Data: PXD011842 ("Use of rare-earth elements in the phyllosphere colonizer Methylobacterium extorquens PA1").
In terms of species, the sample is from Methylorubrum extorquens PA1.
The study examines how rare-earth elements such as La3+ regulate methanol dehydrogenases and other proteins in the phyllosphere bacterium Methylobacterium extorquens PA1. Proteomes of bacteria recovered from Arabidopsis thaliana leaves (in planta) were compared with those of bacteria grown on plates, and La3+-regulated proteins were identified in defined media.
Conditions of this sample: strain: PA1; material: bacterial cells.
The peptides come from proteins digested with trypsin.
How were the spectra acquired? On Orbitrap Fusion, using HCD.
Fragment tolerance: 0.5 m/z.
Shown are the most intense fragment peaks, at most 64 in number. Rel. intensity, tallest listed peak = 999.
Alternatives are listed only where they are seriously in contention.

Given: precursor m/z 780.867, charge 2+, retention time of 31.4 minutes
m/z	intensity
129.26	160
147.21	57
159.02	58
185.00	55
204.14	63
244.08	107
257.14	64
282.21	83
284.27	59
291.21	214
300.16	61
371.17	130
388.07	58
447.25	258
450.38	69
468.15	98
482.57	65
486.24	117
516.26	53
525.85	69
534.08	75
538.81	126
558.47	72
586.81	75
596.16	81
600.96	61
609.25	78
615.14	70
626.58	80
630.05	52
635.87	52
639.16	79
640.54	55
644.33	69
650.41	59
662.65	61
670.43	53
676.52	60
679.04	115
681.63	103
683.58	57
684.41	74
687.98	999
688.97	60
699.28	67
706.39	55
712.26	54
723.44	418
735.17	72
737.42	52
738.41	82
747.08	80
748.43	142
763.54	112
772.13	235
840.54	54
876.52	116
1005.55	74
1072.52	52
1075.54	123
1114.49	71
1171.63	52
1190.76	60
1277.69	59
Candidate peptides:
  DAPSDAKQWDGVSGK, secure
PTMs: none; Molecular formula: C66H101N19O25; Explained intensity: 55%; Cleavages seen: 12 of 14; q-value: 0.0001; Order taken from the database: A6-K7, W9-D10
Explained peaks: 147.21 is y1, 204.14 is y2, 291.21 is y3, 447.25 is y5, 748.43 is y7, 876.52 is y8, 1075.54 is y10, 1190.76 is y11, 596.16 is y11(2+), 1277.69 is y12, 687.98 is y13(2+), 723.44 is y14(2+), 284.27 is b3, 371.17 is b4, 486.24 is b5, 1114.49 is b10, 1171.63 is b11, 129.26 is y1-H2O, 679.04 is y13-H2O(2+), 468.15 is b5-H2O, 772.13 is precursor-H2O(2+)